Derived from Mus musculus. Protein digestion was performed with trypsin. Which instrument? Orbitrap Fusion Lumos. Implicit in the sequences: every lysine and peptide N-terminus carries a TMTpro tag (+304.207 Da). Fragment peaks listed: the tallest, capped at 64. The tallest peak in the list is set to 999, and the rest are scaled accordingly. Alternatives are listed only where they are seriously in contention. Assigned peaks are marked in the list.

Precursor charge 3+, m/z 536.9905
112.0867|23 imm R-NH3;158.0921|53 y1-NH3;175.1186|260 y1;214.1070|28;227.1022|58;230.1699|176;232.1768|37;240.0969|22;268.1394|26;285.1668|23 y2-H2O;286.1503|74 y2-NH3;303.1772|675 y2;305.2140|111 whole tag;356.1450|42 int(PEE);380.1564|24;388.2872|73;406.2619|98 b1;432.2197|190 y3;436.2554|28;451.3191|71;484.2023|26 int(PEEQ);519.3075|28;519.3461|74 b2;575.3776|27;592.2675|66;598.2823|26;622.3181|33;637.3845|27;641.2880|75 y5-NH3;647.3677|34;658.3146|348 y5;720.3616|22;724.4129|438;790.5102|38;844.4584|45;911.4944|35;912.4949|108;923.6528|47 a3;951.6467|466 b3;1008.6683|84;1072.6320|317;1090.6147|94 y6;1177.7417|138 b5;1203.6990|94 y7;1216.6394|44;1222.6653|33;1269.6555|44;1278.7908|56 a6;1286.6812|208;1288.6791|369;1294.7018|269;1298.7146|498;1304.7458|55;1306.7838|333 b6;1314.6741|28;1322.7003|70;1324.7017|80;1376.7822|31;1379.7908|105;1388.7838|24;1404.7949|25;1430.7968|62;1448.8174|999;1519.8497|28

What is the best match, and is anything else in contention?
1. TLKPEEQR - 99%